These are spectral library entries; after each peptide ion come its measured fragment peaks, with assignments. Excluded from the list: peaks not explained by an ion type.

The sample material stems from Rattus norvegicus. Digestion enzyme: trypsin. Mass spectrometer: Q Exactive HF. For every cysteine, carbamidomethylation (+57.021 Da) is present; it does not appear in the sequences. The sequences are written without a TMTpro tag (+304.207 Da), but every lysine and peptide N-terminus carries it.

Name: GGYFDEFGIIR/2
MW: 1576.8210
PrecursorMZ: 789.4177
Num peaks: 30
120.081 11 imm F
175.119 18 y1
271.176 6 y2-NH3
288.203 3 y2
305.214 3 cleaved tag
362.236 2 b1
419.257 2 b2
458.308 3 y4
554.326 2 a3
582.320 7 b3
588.350 1 y5-NH3
605.376 18 y5
716.409 3 y6-H2O
729.388 5 b4
734.419 52 y6
780.412 1 precursor-H2O++
832.420 2 y7-NH3
844.415 18 b5
849.445 4 y7
945.461 2 a6
973.458 15 b6
996.513 4 y8
1092.530 2 a7
1120.526 3 b7
1159.579 3 y9
1177.547 16 b8
1216.598 6 y10
1262.640 2 a9
1290.631 5 b9
1577.826 100 precursor
Conf.: 99%

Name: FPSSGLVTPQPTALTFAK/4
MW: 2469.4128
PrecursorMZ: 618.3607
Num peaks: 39
120.081 46 imm F
171.113 6 int(GL)
181.097 6 int(TP-H2O)
198.124 6 int(PQ-CO)
199.108 5 int(TP)
201.123 8 int(VT)
226.118 29 int(PQ)
252.134 9 int(PTA-H2O)
270.145 10 int(PTA)
305.214 7 cleaved tag
327.166 4 int(TPQ)
383.229 7 int(PTAL)
424.219 3 int(TPQP)
424.288 5 a1
451.320 60 y1
452.283 50 b1
484.276 4 int(PTALT)
495.256 6 int(PQPTA)
522.357 64 y2
608.340 6 int(PQPTAL)
636.367 11 b3
669.425 35 y3
705.389 5 b4-H2O
723.400 8 b4
762.410 23 b5-H2O
770.473 30 y4
780.420 100 b5
865.506 11 y14-H2O++
883.557 10 y5
893.505 57 b6
954.594 5 y6
992.573 17 b7
1075.611 6 b8-H2O
1093.621 30 b8
1134.683 10 y8-H2O
1152.695 24 y8
1300.722 6 b10-H2O
1318.733 5 b10
1377.806 3 y10
Conf.: 99%

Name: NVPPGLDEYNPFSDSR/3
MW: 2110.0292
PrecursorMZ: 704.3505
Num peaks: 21
120.081 29 imm F
136.076 39 imm Y
175.119 8 y1
262.151 33 y2
305.214 44 cleaved tag
383.192 8 int(PGLD)
419.257 47 b1
464.210 8 y4
480.245 21 int(PPGLD)
490.331 23 a2
518.326 100 b2
609.288 11 int(PPGLDE)
615.379 14 b3
708.331 64 y6
769.453 23 b5
822.374 24 y7
985.437 18 y8
1114.474 8 y9
1126.610 8 b8
1229.507 15 y10
1496.664 10 y13
Conf.: 99%

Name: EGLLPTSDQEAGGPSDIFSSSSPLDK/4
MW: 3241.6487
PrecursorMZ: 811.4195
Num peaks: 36
120.081 17 imm F
155.081 3 int(GP)
157.097 3 int(PS-CO)
171.113 4 int(GL)
181.097 3 int(PT-H2O)
183.149 8 int(LP-CO)
185.092 3 int(PS)
199.108 4 int(PT)
211.144 3 int(LP)
244.093 4 int(DQ)
258.108 3 int(QE)
282.109 5 int(PSD-H2O)
300.119 11 int(PSD)
305.214 10 cleaved tag
331.124 3 int(SDQ)
357.140 5 int(GPSD)
401.166 8 int(PTSD)
413.201 3 int(PSDI)
434.255 9 b1
451.320 27 y1
491.279 12 b2
529.225 7 int(PTSDQ)
566.346 25 y2
576.367 15 a3
604.362 55 b3
658.268 6 int(PTSDQE)
679.431 11 y3
689.453 9 a4
717.447 100 b4
776.484 47 y4
863.516 8 y5
915.545 8 b6
1002.578 2 b7
1037.582 4 y7
1117.607 7 b8
1124.612 6 y8
Conf.: 99%